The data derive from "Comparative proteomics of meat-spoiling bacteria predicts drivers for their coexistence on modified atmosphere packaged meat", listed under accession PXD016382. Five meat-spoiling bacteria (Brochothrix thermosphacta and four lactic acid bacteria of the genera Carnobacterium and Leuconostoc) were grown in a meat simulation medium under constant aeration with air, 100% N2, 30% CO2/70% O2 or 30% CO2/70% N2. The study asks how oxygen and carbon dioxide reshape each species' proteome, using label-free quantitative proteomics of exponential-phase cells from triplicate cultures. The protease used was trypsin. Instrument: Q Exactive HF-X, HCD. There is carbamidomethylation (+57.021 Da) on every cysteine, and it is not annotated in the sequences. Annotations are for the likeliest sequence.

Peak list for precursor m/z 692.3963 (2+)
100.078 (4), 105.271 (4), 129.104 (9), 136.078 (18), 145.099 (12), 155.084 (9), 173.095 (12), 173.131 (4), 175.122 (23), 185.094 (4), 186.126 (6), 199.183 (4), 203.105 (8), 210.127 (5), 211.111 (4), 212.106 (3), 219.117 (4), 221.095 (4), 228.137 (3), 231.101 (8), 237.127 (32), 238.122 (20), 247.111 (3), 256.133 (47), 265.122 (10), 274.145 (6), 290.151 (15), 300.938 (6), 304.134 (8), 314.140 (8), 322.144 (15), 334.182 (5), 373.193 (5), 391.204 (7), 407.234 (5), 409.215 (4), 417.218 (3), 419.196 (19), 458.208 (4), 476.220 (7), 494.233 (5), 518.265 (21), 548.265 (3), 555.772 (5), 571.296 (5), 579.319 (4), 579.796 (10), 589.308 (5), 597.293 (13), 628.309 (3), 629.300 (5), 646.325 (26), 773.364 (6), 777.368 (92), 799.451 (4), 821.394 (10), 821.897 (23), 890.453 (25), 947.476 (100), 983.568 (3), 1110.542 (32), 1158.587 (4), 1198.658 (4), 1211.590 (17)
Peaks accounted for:
983.568  y9
1198.658  y11
186.126  b2
256.133  b3-NH3
136.078  Imm-Y
Possible identities:
* GKSQAILYSAFAK | 0.45
Neutral mass: 1382.778 Da